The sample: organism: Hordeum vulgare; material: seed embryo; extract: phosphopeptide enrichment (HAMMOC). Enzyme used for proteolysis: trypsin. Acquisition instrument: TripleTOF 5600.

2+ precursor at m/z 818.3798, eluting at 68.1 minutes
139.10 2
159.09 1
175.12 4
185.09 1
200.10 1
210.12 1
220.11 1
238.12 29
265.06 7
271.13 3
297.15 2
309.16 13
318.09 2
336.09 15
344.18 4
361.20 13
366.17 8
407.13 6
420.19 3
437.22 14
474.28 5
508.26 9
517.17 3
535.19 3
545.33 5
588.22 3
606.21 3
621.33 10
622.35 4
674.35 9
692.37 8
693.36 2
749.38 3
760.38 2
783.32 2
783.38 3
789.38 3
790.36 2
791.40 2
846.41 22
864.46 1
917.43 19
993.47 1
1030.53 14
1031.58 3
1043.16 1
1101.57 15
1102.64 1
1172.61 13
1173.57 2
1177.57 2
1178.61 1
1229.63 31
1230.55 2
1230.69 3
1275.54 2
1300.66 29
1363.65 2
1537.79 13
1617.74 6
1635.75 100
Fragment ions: y1 +R at 175.12, y2 +W at 361.20, y3 +I at 474.28, y4 +A at 545.33, y5 +E at 674.35, y6 +D at 789.38, y7 +G at 846.41, y8 +A at 917.43, y9 +L at 1030.53, y10 +A at 1101.57, y11 +A at 1172.61, y12 +G at 1229.63, y13 +A at 1300.66, b2 +S[Phospho]P at 265.06, b3 +A at 336.09, b4 +A at 407.13, b6 +GA at 535.19, b9 +ALA at 790.36, b14 at 1275.54, y2-17 at 344.18, b3-98 at 238.12, b3-18 at 318.09, b4-98 at 309.16, b5-98 at 366.17, b6-98 at 437.22, b6-18 at 517.17, b7-98 at 508.26, b7-18 at 588.22, b8-98 at 621.33, b9-98 at 692.37, b10-98 at 749.38, b12-98 at 993.47, b14-98 at 1177.57, b15-98 at 1363.65, prec at 1635.75, internal PAAG at 297.15, imm. W at 159.09
Shortlist:
1. S[Phospho]PAAGAALAGDEAIWR 0.99
Modifications: phosphorylation on S1 | Molecular formula: C68H107N20O25P | Share of listed intensity explained: 87% | Bond coverage: 14 of 15 | Measured neutral mass: 1634.745 Da | Residues whose order the peaks leave open: S1-P2